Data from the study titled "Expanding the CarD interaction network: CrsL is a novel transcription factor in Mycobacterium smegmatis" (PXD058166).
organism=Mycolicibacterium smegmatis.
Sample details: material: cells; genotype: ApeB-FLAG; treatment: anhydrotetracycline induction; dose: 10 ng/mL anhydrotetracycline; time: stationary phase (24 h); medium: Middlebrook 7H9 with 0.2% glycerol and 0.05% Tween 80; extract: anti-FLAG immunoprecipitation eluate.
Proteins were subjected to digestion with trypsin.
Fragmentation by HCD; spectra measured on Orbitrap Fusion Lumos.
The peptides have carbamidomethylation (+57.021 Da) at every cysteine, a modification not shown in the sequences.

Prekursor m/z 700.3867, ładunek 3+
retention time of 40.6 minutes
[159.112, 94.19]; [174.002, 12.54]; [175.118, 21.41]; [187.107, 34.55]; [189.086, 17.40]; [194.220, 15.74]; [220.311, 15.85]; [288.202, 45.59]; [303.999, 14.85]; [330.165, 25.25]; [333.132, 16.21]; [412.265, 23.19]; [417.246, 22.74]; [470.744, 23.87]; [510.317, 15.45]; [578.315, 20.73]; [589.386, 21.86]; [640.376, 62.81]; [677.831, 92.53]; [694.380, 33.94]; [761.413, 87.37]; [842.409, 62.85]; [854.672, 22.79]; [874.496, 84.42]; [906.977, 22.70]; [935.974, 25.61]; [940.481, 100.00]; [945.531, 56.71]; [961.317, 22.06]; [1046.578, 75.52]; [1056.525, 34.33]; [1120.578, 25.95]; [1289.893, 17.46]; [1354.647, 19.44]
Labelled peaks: y1 +R at 175.118, y2 +L at 288.202, y3 +E at 417.246, y6 +SEK at 761.413, y7 +L at 874.496, y8 +A at 945.531, y9 +T at 1046.578, b4 at 412.265, b6 +LD at 640.376, b9 +GQD at 940.481, b9^2 at 470.744, precursor-18^3 at 694.380, DLT internal at 330.165
First choice: GRVVLDGQDLTALSEKELR (near certain)
Mods: none; Precursor error: +0.0 ppm; Explained intensity: 51%; Backbone bonds with an ion: 10 of 18; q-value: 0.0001; Precursor neutral mass: 2098.138 Da; Residues the ladder does not order: G1-V4, L5-D6, G7-D9, S14-K16